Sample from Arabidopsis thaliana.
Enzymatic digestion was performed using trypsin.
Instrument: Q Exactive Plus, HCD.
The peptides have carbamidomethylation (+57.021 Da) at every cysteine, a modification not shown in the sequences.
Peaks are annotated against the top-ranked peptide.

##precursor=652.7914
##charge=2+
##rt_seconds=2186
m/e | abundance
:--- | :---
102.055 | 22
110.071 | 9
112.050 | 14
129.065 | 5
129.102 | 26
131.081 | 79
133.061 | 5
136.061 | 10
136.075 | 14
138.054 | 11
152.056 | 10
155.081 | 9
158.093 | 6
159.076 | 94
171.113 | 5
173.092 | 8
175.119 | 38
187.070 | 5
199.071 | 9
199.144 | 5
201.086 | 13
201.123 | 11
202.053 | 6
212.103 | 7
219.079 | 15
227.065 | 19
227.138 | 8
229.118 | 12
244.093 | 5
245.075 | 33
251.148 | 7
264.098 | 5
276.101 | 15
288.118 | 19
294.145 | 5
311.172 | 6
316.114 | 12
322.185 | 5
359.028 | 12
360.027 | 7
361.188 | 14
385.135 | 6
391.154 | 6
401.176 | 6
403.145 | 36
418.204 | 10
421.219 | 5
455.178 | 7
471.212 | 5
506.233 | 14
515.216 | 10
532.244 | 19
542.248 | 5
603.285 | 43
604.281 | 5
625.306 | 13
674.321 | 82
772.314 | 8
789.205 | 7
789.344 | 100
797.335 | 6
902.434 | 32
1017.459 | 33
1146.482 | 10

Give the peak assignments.
175.119 = y1 +R, 418.204 = y3 +NE, 532.244 = y4 +N, 603.285 = y5 +A, 674.321 = y6 +A, 789.344 = y7 +D, 902.434 = y8 +I, 1017.459 = y9 +D, 159.076 = b2 +SA, 288.118 = b3 +E, 403.145 = b4 +D, 158.093 = y1-NH3, 401.176 = y3-NH3, 515.216 = y4-NH3, 772.314 = y7-NH3, 385.135 = b4-H2O, 131.081 = a2, 173.092 = int AE-CO, 187.070 = int DA, 201.086 = int AE, 201.123 = int DI-CO, 227.065 = int ED-H2O, 229.118 = int DI, 244.093 = int NE, 245.075 = int ED, 316.114 = int AED, 102.055 = Imm-E

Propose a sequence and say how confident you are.
SAEDIDAANNER
Reliability: 0.99

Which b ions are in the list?
b2, b3 and b4.

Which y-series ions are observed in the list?
y1, y3, y4, y5, y6, y7, y8 and y9.

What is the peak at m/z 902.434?
The peak at m/z 902.434 belongs to y8, i.e. the last 8 residues (IDAANNER), charge 1+.